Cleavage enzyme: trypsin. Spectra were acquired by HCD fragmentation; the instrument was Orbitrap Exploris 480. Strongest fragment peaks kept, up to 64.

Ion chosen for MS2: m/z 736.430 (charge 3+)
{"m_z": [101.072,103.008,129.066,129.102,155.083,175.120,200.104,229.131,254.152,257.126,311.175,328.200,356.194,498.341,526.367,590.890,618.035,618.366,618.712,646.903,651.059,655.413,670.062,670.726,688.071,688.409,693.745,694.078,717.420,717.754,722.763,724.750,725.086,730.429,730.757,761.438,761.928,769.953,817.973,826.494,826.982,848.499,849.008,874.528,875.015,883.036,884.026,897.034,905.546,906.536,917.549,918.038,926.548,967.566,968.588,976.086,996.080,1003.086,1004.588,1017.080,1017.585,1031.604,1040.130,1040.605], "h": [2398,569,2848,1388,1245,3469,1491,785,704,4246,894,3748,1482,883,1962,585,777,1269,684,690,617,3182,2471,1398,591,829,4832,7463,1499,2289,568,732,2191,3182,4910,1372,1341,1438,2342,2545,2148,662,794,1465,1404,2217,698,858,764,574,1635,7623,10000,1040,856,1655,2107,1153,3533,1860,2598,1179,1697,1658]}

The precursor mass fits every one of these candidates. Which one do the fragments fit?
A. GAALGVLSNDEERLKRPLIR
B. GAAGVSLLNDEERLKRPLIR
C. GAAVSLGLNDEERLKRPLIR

It's B: GAAGVSLLNDEERLKRPLIR. b and y ions matched to peaks: 10 for A, 16 for B and 11 for C.

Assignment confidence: 0.99
Assignments:
y1	175.12
y4	498.34
y8 2+	526.37
y9 2+	590.89
y10 2+	655.41
y12 2+	769.95
y13 2+	826.49
y14 2+	883.04
y15 2+	926.55
y16 2+	976.09
y17 2+	1004.59
y17 3+	670.06
y18 2+	1040.13
y18 3+	693.75
y19 3+	717.42
b2	129.07
b3	200.10
b4	257.13
b5	356.19
b19 2+	1017.08
y10-NH3 2+	646.90
y12-NH3 2+	761.44
y13-NH3 2+	817.97
y14-NH3 2+	874.53
y15-H2O 2+	917.55
y15-NH3 2+	918.04
y16-NH3 2+	967.57
y17-NH3 2+	996.08
y18-NH3 2+	1031.60
a2	101.07
a4	229.13
a5	328.20
precursor-H2O 3+	730.43
precursor-NH3 3+	730.76
y18 3+ isotope	694.08
y19 3+ isotope	717.75
b19 2+ isotope	1017.59